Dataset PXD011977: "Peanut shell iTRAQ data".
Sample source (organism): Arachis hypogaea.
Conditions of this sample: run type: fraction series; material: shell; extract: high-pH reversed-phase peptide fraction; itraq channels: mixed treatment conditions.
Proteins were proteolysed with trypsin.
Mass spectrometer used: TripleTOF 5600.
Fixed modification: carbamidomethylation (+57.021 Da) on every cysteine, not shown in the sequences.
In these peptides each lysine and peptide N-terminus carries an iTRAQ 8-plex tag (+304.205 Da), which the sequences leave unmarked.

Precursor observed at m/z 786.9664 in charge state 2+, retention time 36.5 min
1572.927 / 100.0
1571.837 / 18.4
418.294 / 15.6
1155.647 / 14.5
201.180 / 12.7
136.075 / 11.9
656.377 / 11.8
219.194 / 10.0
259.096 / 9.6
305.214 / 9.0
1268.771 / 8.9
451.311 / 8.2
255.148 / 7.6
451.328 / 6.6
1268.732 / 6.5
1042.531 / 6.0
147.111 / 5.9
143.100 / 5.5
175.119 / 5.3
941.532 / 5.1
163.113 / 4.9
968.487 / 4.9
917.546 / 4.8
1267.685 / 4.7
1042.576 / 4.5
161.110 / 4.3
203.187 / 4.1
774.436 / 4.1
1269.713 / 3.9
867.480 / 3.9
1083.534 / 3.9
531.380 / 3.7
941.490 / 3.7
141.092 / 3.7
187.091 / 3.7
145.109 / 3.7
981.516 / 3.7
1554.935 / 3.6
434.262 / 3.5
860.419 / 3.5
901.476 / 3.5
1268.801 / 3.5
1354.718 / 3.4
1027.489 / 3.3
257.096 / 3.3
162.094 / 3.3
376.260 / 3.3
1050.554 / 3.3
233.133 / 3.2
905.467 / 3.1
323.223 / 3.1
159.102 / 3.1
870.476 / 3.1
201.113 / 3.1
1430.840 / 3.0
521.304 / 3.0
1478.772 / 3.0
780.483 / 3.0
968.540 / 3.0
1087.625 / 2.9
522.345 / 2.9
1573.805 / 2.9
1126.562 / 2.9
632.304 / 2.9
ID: LLTAVDSLPSPR, probability 99%
Precursor mass error: -0.5 ppm
Intensity explained: 41%
Protein: Geranylgeranyl transferase type-2 subunit alpha (Ahy_B09g095724, A0A444XFV8)
Location: 458-469
Organism: Arachis hypogaea
Order taken from the database: V5-D6, S7-P11
What each peak is: y1 (175.119), y2-17 (255.148), whole tag (305.214), b1 (418.294), b2 (531.380), y6 (656.377), y8 (870.476), b6 (917.546), y9 (941.490), y11 (1155.647), parent (1572.927)